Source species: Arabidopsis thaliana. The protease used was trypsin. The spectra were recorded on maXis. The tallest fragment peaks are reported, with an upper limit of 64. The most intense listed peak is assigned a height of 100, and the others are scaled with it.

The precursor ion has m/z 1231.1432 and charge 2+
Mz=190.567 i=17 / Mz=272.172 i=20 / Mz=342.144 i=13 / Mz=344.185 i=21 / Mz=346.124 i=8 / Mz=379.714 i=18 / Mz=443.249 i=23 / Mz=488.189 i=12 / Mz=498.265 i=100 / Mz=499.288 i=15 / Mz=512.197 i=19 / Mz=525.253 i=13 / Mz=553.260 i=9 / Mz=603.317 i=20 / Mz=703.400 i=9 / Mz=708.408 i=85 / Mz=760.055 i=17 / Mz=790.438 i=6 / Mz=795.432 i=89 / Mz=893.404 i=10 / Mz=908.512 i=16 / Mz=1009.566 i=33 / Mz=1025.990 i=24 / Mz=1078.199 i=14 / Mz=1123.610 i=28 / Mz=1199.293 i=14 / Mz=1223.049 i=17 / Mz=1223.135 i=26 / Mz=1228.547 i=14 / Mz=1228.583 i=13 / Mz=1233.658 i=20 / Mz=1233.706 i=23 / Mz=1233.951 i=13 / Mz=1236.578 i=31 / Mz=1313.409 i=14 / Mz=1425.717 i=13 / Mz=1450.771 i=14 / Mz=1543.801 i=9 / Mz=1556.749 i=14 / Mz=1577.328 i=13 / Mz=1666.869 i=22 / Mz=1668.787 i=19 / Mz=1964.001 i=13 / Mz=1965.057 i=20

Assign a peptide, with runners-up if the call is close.
  ETLVFLSQC[+57.0215]FLNTLSPIPEPR (98%)

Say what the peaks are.
272.172 -> y2; 344.185 -> b3; 443.249 -> b4; 498.265 -> y4; 703.400 -> b6; 708.408 -> y6; 790.438 -> b7; 795.432 -> y7; 908.512 -> y8; 1009.566 -> y9; 1123.610 -> y10; 1543.801 -> y13; 1666.869 -> b14; 1964.001 -> b17

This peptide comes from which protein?
Exportin-2 (CAS, Q9ZPY7), residues 6 to 26; it is shared, with other genes numbering 1.

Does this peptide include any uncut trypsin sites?
There are none.

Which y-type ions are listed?
y2, y4, y6, y7, y8, y9, y10 and y13.

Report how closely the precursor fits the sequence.
The calculated value is m/z 1231.1434, and the resulting error is -0.2 ppm.